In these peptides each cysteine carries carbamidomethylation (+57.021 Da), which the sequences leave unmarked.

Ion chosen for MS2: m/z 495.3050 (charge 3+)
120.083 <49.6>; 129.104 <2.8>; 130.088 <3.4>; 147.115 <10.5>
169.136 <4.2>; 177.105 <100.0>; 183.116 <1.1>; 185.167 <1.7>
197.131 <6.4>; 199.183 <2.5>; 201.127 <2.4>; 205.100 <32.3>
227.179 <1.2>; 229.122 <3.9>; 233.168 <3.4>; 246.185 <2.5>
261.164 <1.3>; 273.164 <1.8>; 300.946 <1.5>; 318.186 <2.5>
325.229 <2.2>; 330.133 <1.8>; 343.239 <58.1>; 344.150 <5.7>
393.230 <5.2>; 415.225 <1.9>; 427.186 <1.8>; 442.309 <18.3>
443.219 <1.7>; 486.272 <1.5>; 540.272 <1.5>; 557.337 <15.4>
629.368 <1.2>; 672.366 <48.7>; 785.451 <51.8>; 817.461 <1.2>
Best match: IIVLDLSANRLEK
Est. probability: 0.45
Peak identities:
130.088 y(1)-NH3+
147.115 y(1)+
199.183 a(2)+
227.179 b(2)+
629.368 y(11)++
817.461 y(7)+

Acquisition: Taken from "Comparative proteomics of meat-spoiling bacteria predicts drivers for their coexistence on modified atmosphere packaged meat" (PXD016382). Conditions of this sample: material: bacterial cells; medium: meat simulation medium; time: exponential growth phase. The proteins underwent trypsin digestion. Spectra from Q Exactive HF-X, fragmentation method HCD.